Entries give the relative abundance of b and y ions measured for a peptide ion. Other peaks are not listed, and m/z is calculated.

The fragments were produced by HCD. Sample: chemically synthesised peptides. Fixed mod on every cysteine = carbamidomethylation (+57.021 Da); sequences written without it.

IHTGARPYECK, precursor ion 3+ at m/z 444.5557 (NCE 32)
147.113 : 16 y(1), 251.150 : 60 b(2),
307.143 : 40 y(2), 348.655 : 2 y(5)++,
352.198 : 3 b(3), 436.186 : 4 y(3),
462.224 : 3 y(7)++, 490.735 : 30 y(8)++,
541.258 : 100 y(9)++, 593.277 : 1 b(10)++,
599.249 : 3 y(4), 609.788 : 19 y(10)++,
696.302 : 15 y(5), 923.440 : 3 y(7),
980.462 : 9 y(8), 1081.510 : 6 y(9)

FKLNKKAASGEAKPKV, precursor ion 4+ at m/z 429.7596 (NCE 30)
118.086 : 32 y(1), 246.181 : 19 y(2),
271.687 : 45 y(5)++, 276.171 : 31 b(2),
343.234 : 77 y(3), 362.549 : 6 y(11)+++,
380.247 : 16 b(6)++, 389.255 : 9 b(3),
392.224 : 8 b(11)+++, 405.247 : 9 y(12)+++,
408.235 : 25 y(8)++, 443.261 : 6 y(13)+++,
443.753 : 13 y(9)++, 471.329 : 17 y(4),
479.272 : 29 y(10)++, 480.956 : 100 y(14)+++,
503.298 : 13 b(4), 523.311 : 14 b(10)++,
523.654 : 58 y(15)+++, 533.651 : 42 b(15)+++,
542.366 : 21 y(5), 543.319 : 14 y(11)++,
587.833 : 22 b(11)++, 607.367 : 13 y(12)++,
623.351 : 8 b(12)++, 631.393 : 8 b(5),
664.388 : 13 y(13)++, 671.409 : 32 y(6),
728.430 : 13 y(7), 815.462 : 17 y(8)

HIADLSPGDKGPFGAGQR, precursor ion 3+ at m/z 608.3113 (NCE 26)
251.150 : 41 b(2), 395.204 : 5 y(8)++,
437.214 : 5 b(4), 459.251 : 9 y(9)++,
593.802 : 27 y(12)++, 637.330 : 23 b(6),
693.860 : 18 y(14)++, 732.379 : 14 y(7),
751.373 : 9 y(15)++, 786.892 : 100 y(16)++,
789.400 : 23 y(8), 791.405 : 5 b(8),
843.434 : 23 y(17)++, 906.432 : 9 b(9)

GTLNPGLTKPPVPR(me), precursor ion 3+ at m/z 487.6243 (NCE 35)
159.076 : 7 b(2), 189.135 : 3 y(1),
241.658 : 2 y(4)++, 272.160 : 2 b(3),
286.187 : 7 y(2), 290.184 : 16 y(5)++,
354.232 : 2 y(6)++, 461.298 : 2 y(8)++,
482.309 : 19 y(4), 489.808 : 5 y(9)++,
538.335 : 26 y(10)++, 579.361 : 100 y(5),
595.356 : 5 y(11)++, 651.898 : 1 y(12)++,
707.456 : 11 y(6), 808.504 : 16 y(7),
921.588 : 3 y(8), 978.609 : 5 y(9),
1075.662 : 4 y(10)

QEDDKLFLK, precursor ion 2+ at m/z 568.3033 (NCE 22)
147.113 : 100 y(1), 258.108 : 59 b(2),
260.197 : 54 y(2), 324.726 : 5 y(5)++,
373.135 : 11 b(3), 382.239 : 35 y(6)++,
407.265 : 39 y(3), 439.753 : 22 y(7)++,
488.162 : 20 b(4), 495.251 : 26 b(8)++,
504.274 : 24 y(8)++, 520.349 : 25 y(4),
616.257 : 7 b(5), 648.444 : 54 y(5),
729.341 : 8 b(6), 763.471 : 22 y(6),
876.410 : 16 b(7), 878.498 : 79 y(7),
989.494 : 33 b(8), 1007.541 : 17 y(8)

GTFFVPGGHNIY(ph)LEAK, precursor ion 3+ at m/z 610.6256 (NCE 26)
147.113 : 1 y(1), 159.076 : 3 b(2),
218.150 : 3 y(2), 306.145 : 3 b(3),
453.213 : 3 b(4), 552.282 : 2 b(5),
562.760 : 1 y(9)++, 591.271 : 3 y(10)++,
639.798 : 100 y(11)++, 689.332 : 22 y(12)++,
703.306 : 1 y(5), 762.866 : 13 y(13)++,
763.377 : 8 b(8), 836.400 : 8 y(14)++,
930.433 : 1 y(7), 1278.588 : 2 y(11)

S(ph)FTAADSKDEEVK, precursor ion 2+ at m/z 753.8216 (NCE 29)
147.113 : 49 y(1), 246.181 : 67 y(2),
315.074 : 22 b(2), 375.224 : 13 y(3),
416.122 : 25 b(3), 475.227 : 4 y(8)++,
487.159 : 11 b(4), 504.266 : 34 y(4),
510.746 : 13 y(9)++, 546.264 : 33 y(10)++,
558.196 : 4 b(5), 596.788 : 91 y(11)++,
619.293 : 20 y(5), 670.322 : 35 y(12)++,
673.223 : 4 b(6), 747.388 : 14 y(6),
834.420 : 56 y(7), 949.447 : 72 y(8),
1003.377 : 6 b(9), 1020.484 : 100 y(9),
1091.521 : 78 y(10), 1192.569 : 17 y(11),
1261.462 : 13 b(11), 1360.530 : 8 b(12)

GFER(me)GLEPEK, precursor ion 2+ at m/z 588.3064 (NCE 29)
147.113 : 35 y(1), 205.097 : 2 b(2),
276.155 : 5 y(2), 373.208 : 71 y(3),
421.740 : 5 y(7)++, 450.732 : 8 b(8)++,
502.251 : 3 y(4), 504.257 : 3 b(4),
515.254 : 3 b(9)++, 672.356 : 4 y(6),
674.362 : 9 b(6), 803.405 : 100 b(7),
900.457 : 3 b(8), 1029.500 : 37 b(9)